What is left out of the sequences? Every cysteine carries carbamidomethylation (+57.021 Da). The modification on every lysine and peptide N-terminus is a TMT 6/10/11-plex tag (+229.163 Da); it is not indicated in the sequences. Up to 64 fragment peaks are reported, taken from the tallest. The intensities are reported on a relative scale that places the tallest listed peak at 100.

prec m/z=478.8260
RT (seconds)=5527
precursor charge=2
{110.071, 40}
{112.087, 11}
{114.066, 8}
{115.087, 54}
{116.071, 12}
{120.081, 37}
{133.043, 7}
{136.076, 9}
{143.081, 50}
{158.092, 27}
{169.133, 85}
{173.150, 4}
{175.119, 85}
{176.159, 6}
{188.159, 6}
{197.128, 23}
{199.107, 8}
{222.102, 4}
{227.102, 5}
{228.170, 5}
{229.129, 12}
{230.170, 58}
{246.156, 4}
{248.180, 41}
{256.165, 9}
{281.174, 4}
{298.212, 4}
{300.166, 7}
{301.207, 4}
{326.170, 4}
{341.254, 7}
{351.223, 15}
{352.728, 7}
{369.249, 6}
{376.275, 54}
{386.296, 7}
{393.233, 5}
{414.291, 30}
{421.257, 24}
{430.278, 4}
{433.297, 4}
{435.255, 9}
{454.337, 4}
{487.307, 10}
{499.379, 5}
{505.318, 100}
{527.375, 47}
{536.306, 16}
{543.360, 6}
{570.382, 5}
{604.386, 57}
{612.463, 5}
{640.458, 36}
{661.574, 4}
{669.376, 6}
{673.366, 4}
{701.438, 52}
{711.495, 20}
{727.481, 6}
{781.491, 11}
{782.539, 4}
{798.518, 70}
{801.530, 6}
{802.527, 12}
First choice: LALALAR, 0.65; or LALLAAR, 0.05
The order of two neighbouring residues is in doubt.
Observed mass: 955.637 Da
What each peak is for the first candidate:
immonium R-NH3: 112.09
y1-NH3+: 158.09
y1+: 175.12
y2-NH3+: 229.13
cleaved tag: 230.17
y2+: 246.16
a2+: 386.30
b2+: 414.29
y4+: 430.28
a3+: 499.38
b3+: 527.38
y5+: 543.36
b5+: 711.50
b6+: 782.54

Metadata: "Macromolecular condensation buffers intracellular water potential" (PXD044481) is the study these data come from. The sample originates from Mus musculus. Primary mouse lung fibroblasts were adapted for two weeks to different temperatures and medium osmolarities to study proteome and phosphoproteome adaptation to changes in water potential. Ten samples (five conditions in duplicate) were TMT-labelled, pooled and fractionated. Proteolysis: trypsin. The fragmentation method was HCD, and the measurements were made on Q Exactive.